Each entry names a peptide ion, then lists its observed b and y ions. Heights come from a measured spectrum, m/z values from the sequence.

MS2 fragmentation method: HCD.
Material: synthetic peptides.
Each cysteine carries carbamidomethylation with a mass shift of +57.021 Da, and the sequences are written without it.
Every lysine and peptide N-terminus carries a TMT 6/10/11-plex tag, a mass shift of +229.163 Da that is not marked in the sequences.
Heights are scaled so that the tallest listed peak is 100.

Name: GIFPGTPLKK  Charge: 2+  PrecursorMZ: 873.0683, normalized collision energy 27
547.344 100 b3, 1198.792 85 y7,
400.276 57 b2, 943.670 50 y4,
599.900 48 y7^2, 376.276 33 y1,
802.466 28 b6, 673.434 26 y8^2,
685.434 22 b9^2, 1345.861 16 y8,
729.976 14 y9^2, 733.534 10 y2,
1101.740 10 y6, 287.192 9 b1

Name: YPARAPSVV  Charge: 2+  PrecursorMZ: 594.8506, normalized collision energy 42
393.234 100 b1, 796.468 83 y8,
359.216 56 b4^2, 561.323 24 b3,
401.239 21 y4, 486.777 19 b7^2,
217.155 14 y2, 472.277 8 y5,
394.734 7 b5^2, 536.311 7 b8^2,
699.415 7 y7, 118.086 6 y1,
443.261 5 b6^2, 628.378 5 y6,
490.286 4 b2, 972.546 3 b7,
304.187 2 y3, 717.424 2 b4,
788.462 1 b5

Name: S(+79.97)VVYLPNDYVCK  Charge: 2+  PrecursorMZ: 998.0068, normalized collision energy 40
536.306 100 y2, 1124.561 77 y7,
376.276 59 y1, 397.169 55 b1,
798.438 46 y4, 635.375 39 y3,
595.305 26 b3, 758.369 24 b4,
913.465 11 y5, 871.453 10 b5,
1027.508 10 y6, 1237.645 10 y8,
496.237 5 b2, 1400.708 5 y9,
1499.777 3 y10

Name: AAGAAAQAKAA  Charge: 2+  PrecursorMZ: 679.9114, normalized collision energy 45
301.207 100 b1, 571.340 65 b5,
500.303 60 b4, 372.244 54 b2,
642.377 53 b6, 429.266 51 b3,
770.436 42 b7, 518.350 28 y3,
841.473 21 b8, 589.387 20 y4,
788.483 18 y6, 717.446 14 y5,
859.520 13 y7, 161.092 10 y2

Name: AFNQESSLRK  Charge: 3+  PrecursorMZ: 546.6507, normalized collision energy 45
376.276 100 y1, 301.207 97 b1,
562.319 83 b3, 448.276 80 b2,
690.377 43 b4, 410.266 28 y5^2,
669.372 12 y9^2, 906.452 11 b6,
1106.568 10 b8, 595.838 9 y8^2,
993.484 8 b7, 1190.669 8 y8,
948.568 7 y6, 1076.626 5 y7,
323.234 4 y3^2, 366.750 4 y4^2,
538.817 4 y7^2, 631.838 4 b9^2,
266.692 3 y2^2, 474.787 3 y6^2,
532.377 3 y2, 1337.737 3 y9,
1262.669 1 b9

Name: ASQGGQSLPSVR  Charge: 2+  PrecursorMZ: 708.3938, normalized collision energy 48
175.119 100 y1, 301.207 47 b1,
388.239 24 b2, 458.272 24 y4,
630.341 21 b5, 758.399 20 b6,
516.298 17 b3, 845.431 15 b7,
274.187 13 y2, 573.319 13 b4,
571.356 6 y5, 900.490 4 y9,
658.388 3 y6, 361.219 2 y3,
843.468 2 y8, 958.516 2 b8,
1115.580 2 y11, 1028.548 1 y10

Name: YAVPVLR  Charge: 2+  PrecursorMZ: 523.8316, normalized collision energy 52
175.119 100 y1, 464.271 92 b2,
563.339 53 b3, 393.234 50 b1,
484.324 13 y4, 288.203 9 y2,
654.430 3 y6, 387.271 2 y3,
583.393 2 y5, 660.392 1 b4